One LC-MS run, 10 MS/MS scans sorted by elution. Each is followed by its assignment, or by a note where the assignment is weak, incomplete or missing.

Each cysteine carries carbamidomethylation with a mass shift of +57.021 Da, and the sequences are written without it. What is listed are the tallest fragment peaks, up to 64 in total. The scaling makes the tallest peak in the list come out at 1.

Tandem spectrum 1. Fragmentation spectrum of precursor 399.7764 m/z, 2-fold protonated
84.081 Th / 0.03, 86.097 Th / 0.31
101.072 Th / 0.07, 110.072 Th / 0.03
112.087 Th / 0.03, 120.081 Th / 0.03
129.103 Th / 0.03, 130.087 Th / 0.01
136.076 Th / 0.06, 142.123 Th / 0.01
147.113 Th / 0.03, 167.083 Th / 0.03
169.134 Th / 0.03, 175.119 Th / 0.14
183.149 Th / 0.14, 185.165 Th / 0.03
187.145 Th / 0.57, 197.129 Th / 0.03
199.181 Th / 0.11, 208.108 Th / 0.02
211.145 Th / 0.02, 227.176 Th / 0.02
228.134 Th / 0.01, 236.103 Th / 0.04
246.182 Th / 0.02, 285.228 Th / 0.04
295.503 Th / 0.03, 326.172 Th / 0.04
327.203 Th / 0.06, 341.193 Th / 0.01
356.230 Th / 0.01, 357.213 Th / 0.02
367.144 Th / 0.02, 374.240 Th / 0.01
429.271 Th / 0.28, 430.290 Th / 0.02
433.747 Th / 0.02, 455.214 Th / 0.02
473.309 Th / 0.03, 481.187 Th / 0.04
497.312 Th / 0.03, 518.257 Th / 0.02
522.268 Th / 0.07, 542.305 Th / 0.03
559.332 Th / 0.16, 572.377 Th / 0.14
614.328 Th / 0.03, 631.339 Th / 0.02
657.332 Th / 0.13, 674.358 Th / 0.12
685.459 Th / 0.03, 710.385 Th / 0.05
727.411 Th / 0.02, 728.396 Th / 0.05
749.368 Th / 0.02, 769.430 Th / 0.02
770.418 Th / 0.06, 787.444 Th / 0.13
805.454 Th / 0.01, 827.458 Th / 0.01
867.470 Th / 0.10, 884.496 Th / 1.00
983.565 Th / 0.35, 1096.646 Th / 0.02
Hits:
1) LIVVQVK	highly likely, 90%
Modified residues: none
Calculated mass: 797.5375 Da
Mass error: +1.0 ppm
Annotated peaks: [(147.113, "y1 +K"), (246.182, "y2 +V"), (374.240, "y3 +Q"), (473.309, "y4 +V"), (572.377, "y5 +V"), (685.459, "y6 +I"), (227.176, "b2 +LI"), (129.103, "y1-H2O"), (130.087, "y1-NH3"), (356.230, "y3-H2O"), (357.213, "y3-NH3"), (199.181, "a2"), (84.081, "K-NH3 immonium"), (86.097, "L/I immonium"), (101.072, "Q immonium")]
Further peaks fit a co-eluting peptide: TLVPIDEVRR (3+), giving y1 175.119, y3 430.290, y4 559.332, y5 674.358, y6 787.444, y7 884.496, y8 983.565, y9 1096.646

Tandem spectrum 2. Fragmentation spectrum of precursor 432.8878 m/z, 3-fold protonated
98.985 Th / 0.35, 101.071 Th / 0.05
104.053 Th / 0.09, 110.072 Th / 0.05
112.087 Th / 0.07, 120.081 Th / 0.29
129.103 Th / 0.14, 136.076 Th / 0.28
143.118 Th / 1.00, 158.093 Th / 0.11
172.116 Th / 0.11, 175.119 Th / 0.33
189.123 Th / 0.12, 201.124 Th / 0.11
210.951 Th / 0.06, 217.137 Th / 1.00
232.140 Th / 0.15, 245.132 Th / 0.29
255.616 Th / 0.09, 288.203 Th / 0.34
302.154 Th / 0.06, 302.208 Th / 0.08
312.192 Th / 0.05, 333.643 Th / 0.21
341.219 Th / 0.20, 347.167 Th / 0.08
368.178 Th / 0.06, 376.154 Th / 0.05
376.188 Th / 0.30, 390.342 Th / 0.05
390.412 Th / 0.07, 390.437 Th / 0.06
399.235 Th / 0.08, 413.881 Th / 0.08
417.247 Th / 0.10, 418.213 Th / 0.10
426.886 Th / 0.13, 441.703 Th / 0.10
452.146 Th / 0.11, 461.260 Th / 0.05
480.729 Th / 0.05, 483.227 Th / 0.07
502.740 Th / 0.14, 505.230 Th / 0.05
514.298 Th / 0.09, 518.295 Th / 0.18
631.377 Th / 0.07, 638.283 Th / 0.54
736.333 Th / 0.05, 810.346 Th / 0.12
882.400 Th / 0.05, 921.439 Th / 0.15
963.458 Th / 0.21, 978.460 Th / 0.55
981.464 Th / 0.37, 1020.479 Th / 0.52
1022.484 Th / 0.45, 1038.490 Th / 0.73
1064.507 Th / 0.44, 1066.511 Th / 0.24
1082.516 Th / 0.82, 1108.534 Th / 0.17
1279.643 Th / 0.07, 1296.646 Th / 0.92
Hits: unknown

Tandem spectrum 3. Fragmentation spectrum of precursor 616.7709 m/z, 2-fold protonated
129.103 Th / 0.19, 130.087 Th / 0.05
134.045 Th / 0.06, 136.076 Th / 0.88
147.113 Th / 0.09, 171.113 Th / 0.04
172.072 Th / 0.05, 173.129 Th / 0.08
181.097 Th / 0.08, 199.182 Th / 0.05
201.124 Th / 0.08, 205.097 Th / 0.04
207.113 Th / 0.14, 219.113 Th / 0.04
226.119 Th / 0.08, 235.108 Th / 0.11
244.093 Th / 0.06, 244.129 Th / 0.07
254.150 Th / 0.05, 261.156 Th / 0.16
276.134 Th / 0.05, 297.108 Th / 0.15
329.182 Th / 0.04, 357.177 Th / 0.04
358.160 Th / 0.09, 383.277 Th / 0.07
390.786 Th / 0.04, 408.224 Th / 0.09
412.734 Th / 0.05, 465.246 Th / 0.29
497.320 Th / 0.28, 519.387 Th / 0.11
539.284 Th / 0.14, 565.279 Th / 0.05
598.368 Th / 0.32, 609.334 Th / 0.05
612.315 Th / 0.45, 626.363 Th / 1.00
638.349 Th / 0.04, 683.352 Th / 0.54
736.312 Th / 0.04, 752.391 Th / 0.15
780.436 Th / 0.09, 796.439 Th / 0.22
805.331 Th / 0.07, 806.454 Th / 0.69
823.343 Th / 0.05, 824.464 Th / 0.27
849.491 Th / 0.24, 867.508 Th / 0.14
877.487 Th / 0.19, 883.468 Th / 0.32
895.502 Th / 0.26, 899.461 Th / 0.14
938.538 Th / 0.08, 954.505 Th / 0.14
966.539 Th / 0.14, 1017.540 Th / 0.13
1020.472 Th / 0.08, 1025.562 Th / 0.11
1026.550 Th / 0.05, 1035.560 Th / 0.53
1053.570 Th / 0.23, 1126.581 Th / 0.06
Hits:
1) AYLGSEDSLYD	more likely than not, 80%
2) something unlisted	less likely, 20%
Annotated peaks: [(134.045, "y1 +D"), (297.108, "y2 +Y"), (235.108, "b2 +AY"), (736.312, "b7"), (823.343, "b8 +S"), (805.331, "b8-H2O"), (207.113, "a2"), (136.076, "Y immonium")]
Further peaks fit a co-eluting peptide: RIINEPTAASLAFGFNK (3+), giving y1 147.113, y2 261.156, b3 383.277, y3 408.224, y4 465.246, b4 497.320, y5 612.315, b5 626.363, y6 683.352, y7 796.439, b7 824.464, y8 883.468, b8 895.502, y9 954.505, b9 966.539, b10 1053.570

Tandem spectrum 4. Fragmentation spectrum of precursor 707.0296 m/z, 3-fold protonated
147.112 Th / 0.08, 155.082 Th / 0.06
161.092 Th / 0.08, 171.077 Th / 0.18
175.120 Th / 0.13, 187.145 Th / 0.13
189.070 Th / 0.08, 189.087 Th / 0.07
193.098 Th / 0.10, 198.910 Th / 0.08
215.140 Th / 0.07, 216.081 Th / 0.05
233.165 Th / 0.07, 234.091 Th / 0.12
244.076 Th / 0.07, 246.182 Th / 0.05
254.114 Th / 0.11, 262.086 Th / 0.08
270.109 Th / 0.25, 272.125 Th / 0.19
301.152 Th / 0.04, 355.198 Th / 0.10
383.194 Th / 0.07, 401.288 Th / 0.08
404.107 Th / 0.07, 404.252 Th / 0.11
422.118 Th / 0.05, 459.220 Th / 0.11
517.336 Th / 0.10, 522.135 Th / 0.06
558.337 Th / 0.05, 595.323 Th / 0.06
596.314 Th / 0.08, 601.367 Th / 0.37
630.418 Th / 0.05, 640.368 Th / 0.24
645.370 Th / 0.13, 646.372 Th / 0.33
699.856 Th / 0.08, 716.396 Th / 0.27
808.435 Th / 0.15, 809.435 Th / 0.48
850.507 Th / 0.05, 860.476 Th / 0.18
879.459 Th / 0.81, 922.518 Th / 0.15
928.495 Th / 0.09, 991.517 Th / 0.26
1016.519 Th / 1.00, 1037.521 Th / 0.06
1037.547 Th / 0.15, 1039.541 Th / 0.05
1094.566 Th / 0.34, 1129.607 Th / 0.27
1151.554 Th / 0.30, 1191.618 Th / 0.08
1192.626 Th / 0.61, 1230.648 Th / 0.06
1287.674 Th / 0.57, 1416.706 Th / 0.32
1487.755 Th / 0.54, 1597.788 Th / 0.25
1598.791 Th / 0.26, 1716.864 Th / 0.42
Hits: not identified
Part of the spectrum fits: CTCMDDIISAVK (2+), giving y1 147.112, y2 246.182, b2 262.086, y4 404.252, b3 422.118, y5 517.336, y6 630.418, y8 860.476, y9 991.517

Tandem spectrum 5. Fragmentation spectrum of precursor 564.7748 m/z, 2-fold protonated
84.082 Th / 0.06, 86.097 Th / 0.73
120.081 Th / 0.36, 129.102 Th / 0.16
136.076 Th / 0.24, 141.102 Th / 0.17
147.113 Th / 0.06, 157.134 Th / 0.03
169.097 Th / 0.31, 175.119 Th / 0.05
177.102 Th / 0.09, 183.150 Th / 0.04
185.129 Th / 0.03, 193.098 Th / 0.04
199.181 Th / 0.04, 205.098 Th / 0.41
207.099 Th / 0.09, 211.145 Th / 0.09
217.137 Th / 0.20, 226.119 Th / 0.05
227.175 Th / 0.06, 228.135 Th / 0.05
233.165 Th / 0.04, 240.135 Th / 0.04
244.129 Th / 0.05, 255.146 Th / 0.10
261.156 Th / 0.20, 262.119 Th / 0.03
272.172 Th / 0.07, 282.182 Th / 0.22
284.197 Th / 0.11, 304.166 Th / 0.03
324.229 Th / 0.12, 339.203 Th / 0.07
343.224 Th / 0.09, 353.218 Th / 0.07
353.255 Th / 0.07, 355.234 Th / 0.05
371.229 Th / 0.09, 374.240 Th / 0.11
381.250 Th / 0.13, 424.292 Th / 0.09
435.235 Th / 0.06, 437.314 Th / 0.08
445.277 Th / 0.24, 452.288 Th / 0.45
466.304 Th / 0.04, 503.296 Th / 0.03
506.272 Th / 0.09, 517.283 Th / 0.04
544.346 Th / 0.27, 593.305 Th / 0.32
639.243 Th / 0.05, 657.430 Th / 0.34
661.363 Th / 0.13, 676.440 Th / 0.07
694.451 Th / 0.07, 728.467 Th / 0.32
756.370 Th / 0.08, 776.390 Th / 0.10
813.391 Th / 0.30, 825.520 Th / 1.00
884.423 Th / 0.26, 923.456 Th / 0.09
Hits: unassigned
Part of the spectrum fits: FGVPAIVAINK (2+), giving y1 147.113, b2 205.098, y2 261.156, b3 304.166, y3 374.240, y4 445.277, y5 544.346, y6 657.430, y7 728.467, y8 825.520

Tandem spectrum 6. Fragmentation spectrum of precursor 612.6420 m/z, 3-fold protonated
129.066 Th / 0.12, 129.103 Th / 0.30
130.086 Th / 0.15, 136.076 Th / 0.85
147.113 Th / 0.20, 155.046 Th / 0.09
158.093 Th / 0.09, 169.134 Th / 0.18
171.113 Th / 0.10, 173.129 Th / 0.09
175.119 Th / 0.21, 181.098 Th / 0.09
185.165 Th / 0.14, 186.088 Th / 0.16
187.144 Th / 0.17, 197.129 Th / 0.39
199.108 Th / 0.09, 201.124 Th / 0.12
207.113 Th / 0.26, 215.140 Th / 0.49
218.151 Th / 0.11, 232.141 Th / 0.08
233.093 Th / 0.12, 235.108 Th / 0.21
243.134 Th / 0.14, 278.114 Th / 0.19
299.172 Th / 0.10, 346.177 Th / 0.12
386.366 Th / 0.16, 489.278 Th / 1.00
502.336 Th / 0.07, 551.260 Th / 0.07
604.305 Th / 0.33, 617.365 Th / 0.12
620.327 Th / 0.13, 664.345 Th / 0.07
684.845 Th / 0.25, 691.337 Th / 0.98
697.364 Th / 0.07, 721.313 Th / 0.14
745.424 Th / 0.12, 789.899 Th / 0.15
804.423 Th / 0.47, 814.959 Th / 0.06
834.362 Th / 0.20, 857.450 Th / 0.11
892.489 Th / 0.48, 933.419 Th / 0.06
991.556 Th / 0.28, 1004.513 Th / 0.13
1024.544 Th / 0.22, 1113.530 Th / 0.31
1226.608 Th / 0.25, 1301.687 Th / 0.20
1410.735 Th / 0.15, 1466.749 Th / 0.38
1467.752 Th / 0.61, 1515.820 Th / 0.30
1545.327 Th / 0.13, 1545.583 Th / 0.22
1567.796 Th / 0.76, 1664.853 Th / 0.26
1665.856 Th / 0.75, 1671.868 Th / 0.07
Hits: none found

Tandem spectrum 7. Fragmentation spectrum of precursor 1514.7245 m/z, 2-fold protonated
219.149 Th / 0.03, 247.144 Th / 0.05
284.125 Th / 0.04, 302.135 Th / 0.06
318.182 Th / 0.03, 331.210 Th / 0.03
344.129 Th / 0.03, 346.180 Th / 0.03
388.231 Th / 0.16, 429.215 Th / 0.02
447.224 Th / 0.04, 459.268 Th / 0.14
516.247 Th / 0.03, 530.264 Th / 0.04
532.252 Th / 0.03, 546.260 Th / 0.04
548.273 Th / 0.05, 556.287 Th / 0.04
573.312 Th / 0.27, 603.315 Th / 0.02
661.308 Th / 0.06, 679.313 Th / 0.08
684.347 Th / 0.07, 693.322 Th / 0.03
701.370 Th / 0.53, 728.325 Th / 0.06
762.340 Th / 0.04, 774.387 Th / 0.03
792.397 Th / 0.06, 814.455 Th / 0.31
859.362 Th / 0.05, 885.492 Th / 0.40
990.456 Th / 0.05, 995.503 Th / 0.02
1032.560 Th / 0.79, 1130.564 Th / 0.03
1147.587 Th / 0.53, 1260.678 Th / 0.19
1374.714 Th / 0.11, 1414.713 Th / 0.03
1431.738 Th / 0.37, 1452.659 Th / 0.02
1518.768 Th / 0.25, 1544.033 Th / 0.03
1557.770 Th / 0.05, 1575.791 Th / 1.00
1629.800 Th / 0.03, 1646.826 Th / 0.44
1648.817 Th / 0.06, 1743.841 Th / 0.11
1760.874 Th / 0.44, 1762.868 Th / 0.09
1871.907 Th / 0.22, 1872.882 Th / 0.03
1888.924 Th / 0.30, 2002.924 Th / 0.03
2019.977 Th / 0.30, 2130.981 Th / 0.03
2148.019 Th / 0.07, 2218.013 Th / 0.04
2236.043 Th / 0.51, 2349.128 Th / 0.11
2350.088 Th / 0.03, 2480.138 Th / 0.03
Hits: no reliable match
Part of the spectrum fits: FVAETMLSEMQNAGSGNIDFAIQNAGGVR (2+), giving b2 247.144, b3 318.182, y3 331.210, y4 388.231, b4 447.224, y5 459.268, b5 548.273, y6 573.312, b6 679.313, y7 701.370, b7 792.397, y8 814.455, y9 885.492, y10 1032.560, y11 1147.587, y13 1374.714, y14 1431.738, b13 1452.659, y15 1518.768, y16 1575.791, y17 1646.826, y18 1760.874, y19 1888.924, y20 2019.977, y22 2236.043, y23 2349.128

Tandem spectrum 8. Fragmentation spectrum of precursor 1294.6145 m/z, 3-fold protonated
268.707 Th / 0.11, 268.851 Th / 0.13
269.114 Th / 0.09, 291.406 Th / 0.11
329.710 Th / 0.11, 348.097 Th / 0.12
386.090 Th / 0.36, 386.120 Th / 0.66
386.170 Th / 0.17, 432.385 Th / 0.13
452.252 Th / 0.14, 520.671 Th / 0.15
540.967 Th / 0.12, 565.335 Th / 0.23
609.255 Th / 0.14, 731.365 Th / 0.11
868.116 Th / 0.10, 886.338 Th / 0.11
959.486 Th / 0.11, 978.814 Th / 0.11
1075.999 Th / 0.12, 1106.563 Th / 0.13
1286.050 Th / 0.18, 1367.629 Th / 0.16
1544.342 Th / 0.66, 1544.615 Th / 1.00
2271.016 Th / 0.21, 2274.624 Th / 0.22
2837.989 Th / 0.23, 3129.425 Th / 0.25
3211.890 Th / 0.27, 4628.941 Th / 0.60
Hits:
1) [-17.0265]-QLLNIDSEEEGIFLVSCAGGANTLCTFDIQEQQAK	about even, 60%
2) something unlisted	about even, 40%
Annotated peaks: [(731.365, "y6"), (959.486, "y8 +DI"), (1106.563, "y9 +F"), (1367.629, "y11 +CT"), (452.252, "b4"), (565.335, "b5 +I")]

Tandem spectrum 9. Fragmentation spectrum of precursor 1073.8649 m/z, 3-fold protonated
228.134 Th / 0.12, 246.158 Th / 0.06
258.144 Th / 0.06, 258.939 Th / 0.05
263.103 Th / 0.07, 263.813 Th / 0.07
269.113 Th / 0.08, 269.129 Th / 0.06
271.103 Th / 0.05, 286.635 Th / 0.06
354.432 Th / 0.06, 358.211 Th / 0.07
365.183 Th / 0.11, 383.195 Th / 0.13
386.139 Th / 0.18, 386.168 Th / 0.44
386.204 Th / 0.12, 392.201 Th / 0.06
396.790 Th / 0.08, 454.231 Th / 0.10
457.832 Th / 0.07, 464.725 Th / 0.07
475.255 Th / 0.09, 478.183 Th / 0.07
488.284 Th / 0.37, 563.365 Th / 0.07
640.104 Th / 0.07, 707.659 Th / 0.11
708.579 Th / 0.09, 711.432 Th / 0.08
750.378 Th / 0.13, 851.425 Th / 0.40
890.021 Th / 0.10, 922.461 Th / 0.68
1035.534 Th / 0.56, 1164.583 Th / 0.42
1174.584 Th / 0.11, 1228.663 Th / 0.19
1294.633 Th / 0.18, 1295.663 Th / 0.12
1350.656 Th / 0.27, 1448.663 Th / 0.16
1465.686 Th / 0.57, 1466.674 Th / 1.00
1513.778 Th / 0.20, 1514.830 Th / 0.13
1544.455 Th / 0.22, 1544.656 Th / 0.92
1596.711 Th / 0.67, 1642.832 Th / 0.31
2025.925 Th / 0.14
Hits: not identified

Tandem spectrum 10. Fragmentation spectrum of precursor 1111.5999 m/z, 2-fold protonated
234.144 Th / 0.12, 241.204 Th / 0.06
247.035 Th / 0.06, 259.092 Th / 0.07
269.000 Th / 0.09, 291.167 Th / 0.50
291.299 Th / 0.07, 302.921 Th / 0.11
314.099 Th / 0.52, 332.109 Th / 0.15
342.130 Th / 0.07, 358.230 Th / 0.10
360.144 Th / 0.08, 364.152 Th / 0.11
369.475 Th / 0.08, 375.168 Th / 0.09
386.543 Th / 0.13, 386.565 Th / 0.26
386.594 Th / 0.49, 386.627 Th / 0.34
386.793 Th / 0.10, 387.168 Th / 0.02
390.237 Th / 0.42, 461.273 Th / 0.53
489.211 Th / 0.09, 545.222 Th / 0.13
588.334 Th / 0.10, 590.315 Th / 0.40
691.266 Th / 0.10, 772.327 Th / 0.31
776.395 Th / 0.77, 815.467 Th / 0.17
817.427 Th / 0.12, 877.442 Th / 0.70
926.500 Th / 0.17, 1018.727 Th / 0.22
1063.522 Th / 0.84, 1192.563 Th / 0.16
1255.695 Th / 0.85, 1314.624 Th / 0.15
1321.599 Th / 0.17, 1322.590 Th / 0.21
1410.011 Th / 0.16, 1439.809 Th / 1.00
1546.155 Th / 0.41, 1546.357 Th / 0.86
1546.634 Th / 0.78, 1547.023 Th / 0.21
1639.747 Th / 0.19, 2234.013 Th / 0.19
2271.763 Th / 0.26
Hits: not identified

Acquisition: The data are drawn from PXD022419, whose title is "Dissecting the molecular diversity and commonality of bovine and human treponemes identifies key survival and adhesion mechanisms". Sample conditions: organism: Treponema phagedenis; material: cell pellet. Proteolytic enzyme: trypsin. Acquired on Q Exactive.